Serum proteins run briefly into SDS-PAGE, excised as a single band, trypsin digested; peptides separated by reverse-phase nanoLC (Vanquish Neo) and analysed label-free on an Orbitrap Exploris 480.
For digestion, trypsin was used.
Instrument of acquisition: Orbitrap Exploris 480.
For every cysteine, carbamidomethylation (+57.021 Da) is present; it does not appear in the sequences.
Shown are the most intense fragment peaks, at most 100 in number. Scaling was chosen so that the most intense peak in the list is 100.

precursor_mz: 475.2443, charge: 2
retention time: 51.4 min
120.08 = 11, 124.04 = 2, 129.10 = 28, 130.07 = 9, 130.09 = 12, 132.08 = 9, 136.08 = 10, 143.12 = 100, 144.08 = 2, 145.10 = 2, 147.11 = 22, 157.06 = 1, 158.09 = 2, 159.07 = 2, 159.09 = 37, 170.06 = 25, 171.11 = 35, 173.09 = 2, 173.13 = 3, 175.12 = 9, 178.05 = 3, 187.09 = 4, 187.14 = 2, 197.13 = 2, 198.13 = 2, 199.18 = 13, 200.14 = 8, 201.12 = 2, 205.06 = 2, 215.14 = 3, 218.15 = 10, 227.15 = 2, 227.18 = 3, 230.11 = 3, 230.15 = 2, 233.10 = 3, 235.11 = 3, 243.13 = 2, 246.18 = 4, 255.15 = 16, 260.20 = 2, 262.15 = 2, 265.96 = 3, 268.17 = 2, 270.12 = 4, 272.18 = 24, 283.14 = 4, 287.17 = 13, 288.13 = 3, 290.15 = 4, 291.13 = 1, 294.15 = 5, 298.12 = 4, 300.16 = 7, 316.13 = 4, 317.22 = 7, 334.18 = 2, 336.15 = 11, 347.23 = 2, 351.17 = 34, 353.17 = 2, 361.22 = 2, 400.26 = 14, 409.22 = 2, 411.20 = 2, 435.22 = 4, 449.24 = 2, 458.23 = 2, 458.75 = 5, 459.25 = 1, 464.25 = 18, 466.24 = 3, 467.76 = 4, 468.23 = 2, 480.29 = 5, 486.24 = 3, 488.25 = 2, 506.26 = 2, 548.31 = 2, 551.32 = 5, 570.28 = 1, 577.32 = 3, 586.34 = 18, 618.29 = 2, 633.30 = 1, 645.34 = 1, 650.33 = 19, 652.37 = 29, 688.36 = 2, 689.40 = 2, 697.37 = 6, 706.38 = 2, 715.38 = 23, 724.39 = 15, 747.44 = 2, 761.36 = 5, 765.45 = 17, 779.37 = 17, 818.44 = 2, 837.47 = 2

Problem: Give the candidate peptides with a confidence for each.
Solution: GLEWIGM[Oxidation]K
P(correct): 99%
Could also be: n/a

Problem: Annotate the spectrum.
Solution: 147.11 [y1], 294.15 [y2], 351.17 [y3], 464.25 [y4], 650.33 [y5], 779.37 [y6], 171.11 [b2], 300.16 [b3], 486.24 [b4], 129.10 [y1-H2O], 130.09 [y1-NH3], 230.15 [y2-CH4SO], 287.17 [y3-CH4SO], 400.26 [y4-CH4SO], 586.34 [y5-CH4SO], 715.38 [y6-CH4SO], 761.36 [y6-H2O], 468.23 [b4-H2O], 143.12 [a2], 466.24 [p-H2O²⁺], 205.06 [int(GM[Oxidation])], 215.14 [int(LE-CO)], 243.13 [int(LE)], 288.13 [int(EW-CO)], 316.13 [int(EW)], 159.09 [immonium W]